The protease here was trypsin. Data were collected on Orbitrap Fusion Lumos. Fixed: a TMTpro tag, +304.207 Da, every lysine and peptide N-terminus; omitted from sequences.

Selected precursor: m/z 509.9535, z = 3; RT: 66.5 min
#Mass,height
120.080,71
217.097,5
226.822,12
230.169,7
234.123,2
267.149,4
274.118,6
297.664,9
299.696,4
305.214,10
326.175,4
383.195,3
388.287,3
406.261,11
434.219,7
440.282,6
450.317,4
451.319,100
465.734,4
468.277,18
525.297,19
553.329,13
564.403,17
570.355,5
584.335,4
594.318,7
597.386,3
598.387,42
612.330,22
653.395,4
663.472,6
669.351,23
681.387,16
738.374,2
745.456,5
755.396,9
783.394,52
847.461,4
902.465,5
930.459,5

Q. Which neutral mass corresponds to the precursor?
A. 1526.839 Da, obtained as 3 × (m/z − 1.00728).

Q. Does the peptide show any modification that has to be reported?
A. No, nothing to report.

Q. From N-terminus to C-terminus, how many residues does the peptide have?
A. Number of residues: 8.

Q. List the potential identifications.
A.
- YGSGNFFK (confidence 0.99)

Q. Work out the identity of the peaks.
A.
mz,ion
451.319,y1
120.080,imm F
783.394,b5
598.387,y2
669.351,b4
612.330,b3
525.297,b2
468.277,b1
305.214,cleaved tag
755.396,a5
594.318,b3-H2O
440.282,a1
902.465,a6
745.456,y3
930.459,b6
299.696,y2^2
584.335,a3

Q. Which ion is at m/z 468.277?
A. m/z 468.277 is b1: the first residue (Y), charge 1+.

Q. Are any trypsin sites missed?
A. No site was missed.